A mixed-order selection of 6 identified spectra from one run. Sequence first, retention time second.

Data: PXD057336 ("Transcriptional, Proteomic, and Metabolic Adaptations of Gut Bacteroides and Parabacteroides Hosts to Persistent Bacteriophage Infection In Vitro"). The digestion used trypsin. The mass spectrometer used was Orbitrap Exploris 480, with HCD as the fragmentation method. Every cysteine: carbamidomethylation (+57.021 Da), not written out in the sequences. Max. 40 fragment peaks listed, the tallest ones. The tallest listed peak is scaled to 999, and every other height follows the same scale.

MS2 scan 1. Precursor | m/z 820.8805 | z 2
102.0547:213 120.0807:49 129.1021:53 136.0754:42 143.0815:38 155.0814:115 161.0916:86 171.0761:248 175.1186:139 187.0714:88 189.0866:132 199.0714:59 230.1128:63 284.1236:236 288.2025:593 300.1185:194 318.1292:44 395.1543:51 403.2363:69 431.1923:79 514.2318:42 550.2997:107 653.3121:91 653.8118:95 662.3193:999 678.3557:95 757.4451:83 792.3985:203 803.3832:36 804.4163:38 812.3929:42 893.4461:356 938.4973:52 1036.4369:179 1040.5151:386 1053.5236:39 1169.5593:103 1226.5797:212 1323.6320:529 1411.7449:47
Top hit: TSEPGEFTNQFDIR
ID confidence: 99%
Lower-ranked matches: none
Explained peaks: immonium E at 102.0547 | immonium F at 120.0807 | internal PG at 155.0814 | a2+ at 161.0916 | b2-H2O+ at 171.0761 | y1+ at 175.1186 | internal GE at 187.0714 | b2+ at 189.0866 | internal EPG at 284.1236 | y2+ at 288.2025 | b3-H2O+ at 300.1185 | b3+ at 318.1292 | internal PGEF at 431.1923 | y4+ at 550.2997 | y11-H2O++ at 653.3121 | y11-NH3++ at 653.8118 | y11++ at 662.3193 | y5+ at 678.3557 | y6+ at 792.3985 | y7+ at 893.4461 | y8+ at 1040.5151 | y9+ at 1169.5593 | y10+ at 1226.5797 | y11+ at 1323.6320
tR = 71.0 min

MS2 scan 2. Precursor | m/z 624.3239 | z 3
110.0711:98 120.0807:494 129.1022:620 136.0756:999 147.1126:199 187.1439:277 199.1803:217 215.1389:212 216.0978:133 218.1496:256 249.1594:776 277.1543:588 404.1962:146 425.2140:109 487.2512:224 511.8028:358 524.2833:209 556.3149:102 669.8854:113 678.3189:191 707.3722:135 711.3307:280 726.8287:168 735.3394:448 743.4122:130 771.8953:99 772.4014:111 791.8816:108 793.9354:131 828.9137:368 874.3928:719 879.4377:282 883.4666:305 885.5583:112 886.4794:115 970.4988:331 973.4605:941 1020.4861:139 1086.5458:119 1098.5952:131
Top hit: LTNESDIKSPYVVSYR
ID confidence: 99%
Lower-ranked matches: none
Explained peaks: immonium Y at 136.0756 | a2+ at 187.1439 | b2+ at 215.1389 | y3+ at 425.2140 | y4+ at 524.2833 | y12++ at 707.3722 | y13++ at 771.8953 | y13++ isotope at 772.4014 | y14++ at 828.9137 | y15++ at 879.4377 | y7+ at 883.4666 | y8+ at 970.4988 | y9+ at 1098.5952
Apparently also in the isolation window: YLVYTNYDAK (2+, m/z 625.31): y1+ at 147.1126 | y2+ at 218.1496 | b2+ at 277.1543 | y6+ at 711.3307 | y7+ at 874.3928 | y8+ at 973.4605 | y9+ at 1086.5458
tR = 57.0 min

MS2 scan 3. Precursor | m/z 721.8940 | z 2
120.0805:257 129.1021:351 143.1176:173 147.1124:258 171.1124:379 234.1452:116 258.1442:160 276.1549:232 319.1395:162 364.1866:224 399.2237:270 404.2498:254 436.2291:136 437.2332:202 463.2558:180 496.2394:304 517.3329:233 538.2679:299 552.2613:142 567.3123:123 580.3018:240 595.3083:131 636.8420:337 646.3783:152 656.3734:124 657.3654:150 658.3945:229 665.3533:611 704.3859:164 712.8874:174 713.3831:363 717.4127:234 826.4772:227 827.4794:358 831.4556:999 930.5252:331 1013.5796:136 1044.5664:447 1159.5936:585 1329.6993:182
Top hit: IGLDNVNAELKEK
ID confidence: 99%
Lower-ranked matches: none
Explained peaks: y1-H2O+ at 129.1021 | a2+ at 143.1176 | y1+ at 147.1124 | b2+ at 171.1124 | y2-H2O+ at 258.1442 | y2+ at 276.1549 | b4+ at 399.2237 | y3+ at 404.2498 | b5-NH3+ at 496.2394 | y4+ at 517.3329 | y10++ at 580.3018 | b6-NH3+ at 595.3083 | y11++ at 636.8420 | y5+ at 646.3783 | y12++ at 665.3533 | prec-H2O++ at 712.8874 | prec-NH3++ at 713.3831 | y6+ at 717.4127 | y7+ at 831.4556 | y8+ at 930.5252 | y9+ at 1044.5664 | y10+ at 1159.5936 | y12+ at 1329.6993
tR = 56.0 min

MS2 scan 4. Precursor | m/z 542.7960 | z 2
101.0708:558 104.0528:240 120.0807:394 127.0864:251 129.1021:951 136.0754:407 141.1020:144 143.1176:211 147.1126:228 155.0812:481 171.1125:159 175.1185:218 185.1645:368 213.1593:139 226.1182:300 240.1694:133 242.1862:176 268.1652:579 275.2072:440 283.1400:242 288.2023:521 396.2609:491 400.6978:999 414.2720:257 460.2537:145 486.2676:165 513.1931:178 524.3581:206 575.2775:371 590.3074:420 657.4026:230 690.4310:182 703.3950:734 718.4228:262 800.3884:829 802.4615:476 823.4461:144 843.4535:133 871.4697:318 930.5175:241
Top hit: GPQVLANVMR
ID confidence: 90%
Lower-ranked matches: none
Explained peaks: immonium Q at 101.0708 | immonium M at 104.0528 | a2+ at 127.0864 | b2+ at 155.0812 | y1+ at 175.1185 | b3+ at 283.1400 | y5+ at 590.3074 | y6+ at 703.3950 | y7+ at 802.4615 | y8+ at 930.5175
tR = 59.7 min

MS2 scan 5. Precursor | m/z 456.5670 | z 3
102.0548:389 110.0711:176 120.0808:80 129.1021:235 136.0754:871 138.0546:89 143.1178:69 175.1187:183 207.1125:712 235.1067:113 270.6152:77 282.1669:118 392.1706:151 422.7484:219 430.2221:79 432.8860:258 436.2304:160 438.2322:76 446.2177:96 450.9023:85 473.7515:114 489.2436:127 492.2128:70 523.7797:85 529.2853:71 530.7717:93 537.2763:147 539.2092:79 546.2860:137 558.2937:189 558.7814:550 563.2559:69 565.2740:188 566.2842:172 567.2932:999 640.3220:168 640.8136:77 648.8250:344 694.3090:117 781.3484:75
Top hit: AYSSDRPYRPR
ID confidence: 99%
Lower-ranked matches: none
Explained peaks: immonium Y at 136.0754 | y1+ at 175.1187 | a2+ at 207.1125 | b2+ at 235.1067 | y6++ at 422.7484 | y10+++ at 432.8860 | y8++ at 523.7797 | y9-H2O++ at 558.2937 | y9-NH3++ at 558.7814 | y9++ at 567.2932 | y10++ at 648.8250
tR = 34.1 min

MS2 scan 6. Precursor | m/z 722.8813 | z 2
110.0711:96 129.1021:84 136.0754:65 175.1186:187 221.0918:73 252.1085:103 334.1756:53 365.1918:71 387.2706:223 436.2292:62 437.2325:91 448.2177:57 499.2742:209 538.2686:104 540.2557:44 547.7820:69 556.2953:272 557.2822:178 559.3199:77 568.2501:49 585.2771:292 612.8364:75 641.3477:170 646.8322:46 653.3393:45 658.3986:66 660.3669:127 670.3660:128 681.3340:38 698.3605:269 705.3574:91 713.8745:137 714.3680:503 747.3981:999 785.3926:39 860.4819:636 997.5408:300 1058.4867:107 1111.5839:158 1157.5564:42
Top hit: YGINHISTGDVLR
ID confidence: 99%
Lower-ranked matches: none
Explained peaks: immonium H at 110.0711 | immonium Y at 136.0754 | y1+ at 175.1186 | b2+ at 221.0918 | internal NH at 252.1085 | b3+ at 334.1756 | internal INH at 365.1918 | y3+ at 387.2706 | b4+ at 448.2177 | y9++ at 499.2742 | y10-NH3++ at 547.7820 | y10++ at 556.2953 | a5+ at 557.2822 | y5+ at 559.3199 | b5-NH3+ at 568.2501 | b5+ at 585.2771 | y11++ at 612.8364 | y12++ at 641.3477 | y6+ at 660.3669 | a6+ at 670.3660 | b6-NH3+ at 681.3340 | b6+ at 698.3605 | prec-H2O++ at 713.8745 | prec-NH3++ at 714.3680 | y7+ at 747.3981 | b7+ at 785.3926 | y8+ at 860.4819 | y9+ at 997.5408 | b10+ at 1058.4867 | y10+ at 1111.5839 | b11+ at 1157.5564
tR = 56.5 min